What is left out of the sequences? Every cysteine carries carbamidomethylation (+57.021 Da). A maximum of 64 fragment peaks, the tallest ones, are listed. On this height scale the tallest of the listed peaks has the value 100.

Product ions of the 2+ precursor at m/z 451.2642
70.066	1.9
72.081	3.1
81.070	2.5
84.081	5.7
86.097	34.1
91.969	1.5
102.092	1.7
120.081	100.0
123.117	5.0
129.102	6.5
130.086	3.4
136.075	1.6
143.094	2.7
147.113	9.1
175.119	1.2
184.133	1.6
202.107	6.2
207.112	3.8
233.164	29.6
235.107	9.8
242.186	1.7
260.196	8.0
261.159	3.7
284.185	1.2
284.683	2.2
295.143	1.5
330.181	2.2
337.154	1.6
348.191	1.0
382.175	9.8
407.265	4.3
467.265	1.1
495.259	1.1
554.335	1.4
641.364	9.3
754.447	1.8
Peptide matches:
- FLSFFLK [99%]
Modifications: none
Calculated monoisotopic mass: 900.5109 Da
Precursor error: +3.2 ppm
Cleavages seen: 6 of 6
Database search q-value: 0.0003
Identified fragments: 120.08 imm. F, 86.10 imm. L/I, 233.16 a2, 382.18 int. SFF, 235.11 int. SF, 641.36 y5, 147.11 y1, 260.20 y2, 129.10 y1-H2O, 84.08 imm. K-NH3, 407.27 y3, 207.11 int. SF-CO, 261.16 b2, 130.09 y1-NH3, 330.18 b3-H2O, 754.45 y6, 242.19 y2-H2O, 295.14 int. FF, 554.34 y4, 495.26 b4, 467.27 a4, 348.19 b3

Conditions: The peptides come from proteins digested with trypsin. Fragmentation by HCD; spectra measured on Q Exactive.